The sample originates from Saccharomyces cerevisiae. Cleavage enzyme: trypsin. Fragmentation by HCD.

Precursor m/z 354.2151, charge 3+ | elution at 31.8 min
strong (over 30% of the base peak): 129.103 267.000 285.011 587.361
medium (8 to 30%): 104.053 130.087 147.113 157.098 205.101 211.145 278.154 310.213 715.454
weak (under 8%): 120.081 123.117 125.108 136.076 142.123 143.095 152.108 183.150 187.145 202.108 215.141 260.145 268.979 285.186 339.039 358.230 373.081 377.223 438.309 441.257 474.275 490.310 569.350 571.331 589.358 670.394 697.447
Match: LTMKPLVMK (prob. 99%)
PTMs: none; Formula: C48H89N11O11S2; Residues whose order the peaks leave open: L1-T2
Interpreted peaks: Imm-M = 104.053; y1-H2O = 129.103; y1-NH3 = 130.087; y1 = 147.113; a2 = 187.145; b2 = 215.141; y2-H2O = 260.145; y2 = 278.154; internal PLV = 310.213; y6²⁺ = 358.230; y3 = 377.223; internal KPLV = 438.309; internal PLVM = 441.257; b4 = 474.275; y4 = 490.310; b5 = 571.331; y5 = 587.361; y6 = 715.454